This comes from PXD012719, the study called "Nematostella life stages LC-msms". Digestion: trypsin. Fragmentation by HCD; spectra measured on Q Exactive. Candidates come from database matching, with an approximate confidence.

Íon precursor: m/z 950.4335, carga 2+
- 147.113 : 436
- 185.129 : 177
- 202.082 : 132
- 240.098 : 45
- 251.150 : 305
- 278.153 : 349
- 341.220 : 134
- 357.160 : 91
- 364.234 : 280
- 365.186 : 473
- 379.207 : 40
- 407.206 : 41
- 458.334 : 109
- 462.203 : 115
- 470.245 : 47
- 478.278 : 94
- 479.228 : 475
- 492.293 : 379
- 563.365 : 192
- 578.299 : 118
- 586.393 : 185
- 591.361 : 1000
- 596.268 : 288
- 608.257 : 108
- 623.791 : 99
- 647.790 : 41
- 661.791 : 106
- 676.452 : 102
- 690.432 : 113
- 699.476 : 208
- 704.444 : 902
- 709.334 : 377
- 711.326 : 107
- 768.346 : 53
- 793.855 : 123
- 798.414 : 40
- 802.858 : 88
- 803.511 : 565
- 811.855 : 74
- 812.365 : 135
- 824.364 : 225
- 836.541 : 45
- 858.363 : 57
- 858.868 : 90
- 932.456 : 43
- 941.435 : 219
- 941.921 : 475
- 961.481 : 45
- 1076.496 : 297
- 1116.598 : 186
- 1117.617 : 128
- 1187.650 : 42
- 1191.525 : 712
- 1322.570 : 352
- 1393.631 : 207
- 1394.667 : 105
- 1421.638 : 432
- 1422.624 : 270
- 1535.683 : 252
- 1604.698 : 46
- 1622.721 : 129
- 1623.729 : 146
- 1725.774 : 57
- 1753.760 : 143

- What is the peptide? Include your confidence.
  - LAEQAERYDDMVNSMK | 98%

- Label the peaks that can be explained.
  m/z 147.113: y1
m/z 185.129: b2
m/z 202.082: internal-NS
m/z 278.153: y2
m/z 365.186: y3
m/z 462.203: y4-NH3
m/z 479.228: y4
m/z 578.299: y5
m/z 596.268: b10++
m/z 661.791: b11++
m/z 709.334: y6
m/z 711.326: b12++
m/z 768.346: b13++
m/z 793.855: y13++
m/z 798.414: b7
m/z 802.858: b14-H2O++
m/z 811.855: b14++
m/z 824.364: y7
m/z 858.363: y14++
m/z 858.868: y14++ isotope
m/z 941.435: p-H2O++
m/z 941.921: p-NH3++
m/z 961.481: b8
m/z 1076.496: b9
m/z 1191.525: b10
m/z 1322.570: b11
m/z 1421.638: b12
m/z 1535.683: b13
m/z 1604.698: b14-H2O
m/z 1622.721: b14
m/z 1623.729: b14 isotope
m/z 1753.760: b15